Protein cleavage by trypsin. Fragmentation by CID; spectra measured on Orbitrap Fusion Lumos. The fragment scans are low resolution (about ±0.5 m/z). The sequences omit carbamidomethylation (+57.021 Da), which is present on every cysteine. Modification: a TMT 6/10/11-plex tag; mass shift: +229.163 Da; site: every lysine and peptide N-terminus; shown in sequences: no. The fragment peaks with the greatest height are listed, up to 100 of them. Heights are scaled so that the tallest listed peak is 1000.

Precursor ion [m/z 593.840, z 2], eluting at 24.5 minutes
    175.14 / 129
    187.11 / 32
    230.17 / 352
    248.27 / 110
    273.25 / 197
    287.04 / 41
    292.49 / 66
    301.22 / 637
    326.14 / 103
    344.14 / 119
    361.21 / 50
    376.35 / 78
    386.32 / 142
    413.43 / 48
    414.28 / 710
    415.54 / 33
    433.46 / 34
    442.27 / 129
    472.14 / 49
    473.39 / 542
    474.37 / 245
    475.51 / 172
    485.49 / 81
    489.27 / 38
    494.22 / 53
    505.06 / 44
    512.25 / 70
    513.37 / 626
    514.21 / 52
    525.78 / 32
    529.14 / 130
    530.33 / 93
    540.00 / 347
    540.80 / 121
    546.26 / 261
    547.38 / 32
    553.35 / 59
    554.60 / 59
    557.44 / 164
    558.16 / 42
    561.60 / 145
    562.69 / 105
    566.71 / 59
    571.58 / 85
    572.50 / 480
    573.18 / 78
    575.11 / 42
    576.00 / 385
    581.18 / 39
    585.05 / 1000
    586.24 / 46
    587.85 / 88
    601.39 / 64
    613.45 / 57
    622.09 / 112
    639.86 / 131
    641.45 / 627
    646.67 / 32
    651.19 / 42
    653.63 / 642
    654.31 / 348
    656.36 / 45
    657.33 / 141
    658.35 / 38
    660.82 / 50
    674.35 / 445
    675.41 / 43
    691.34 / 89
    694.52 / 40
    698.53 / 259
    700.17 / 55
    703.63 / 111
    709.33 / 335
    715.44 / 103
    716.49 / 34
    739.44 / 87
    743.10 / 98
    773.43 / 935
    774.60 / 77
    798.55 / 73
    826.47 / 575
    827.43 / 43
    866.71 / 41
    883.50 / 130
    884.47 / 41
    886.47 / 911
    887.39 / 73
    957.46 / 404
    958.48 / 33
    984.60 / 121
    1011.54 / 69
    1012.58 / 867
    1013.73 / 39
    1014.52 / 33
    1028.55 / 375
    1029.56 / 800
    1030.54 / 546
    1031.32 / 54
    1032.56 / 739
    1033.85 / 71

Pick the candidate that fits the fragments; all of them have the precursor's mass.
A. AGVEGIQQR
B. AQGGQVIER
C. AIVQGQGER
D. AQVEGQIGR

Selected: C, AIVQGQGER.

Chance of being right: 99%
Peak labels: y1 175.14, a1 273.25, b1 301.22, y3-NH3 344.14, y3 361.21, a2 386.32, b2 414.28, a3 485.49, y4 489.27, b3 513.37, b3 M+1 514.21, y5 546.26, y5 M+1 547.38, precursor-H2O^2+ 585.05, a4 613.45, b4 641.45, y6-H2O 656.36, y6-NH3 657.33, y6-NH3 M+1 658.35, y6 674.35, y6 M+1 675.41, b5 698.53, y7 773.43, y7 M+1 774.60, a6 798.55, b6 826.47, b6 M+1 827.43, b7 883.50, b7 M+1 884.47, y8 886.47, y8 M+1 887.39, a8 984.60, b8 1012.58, b8 M+1 1013.73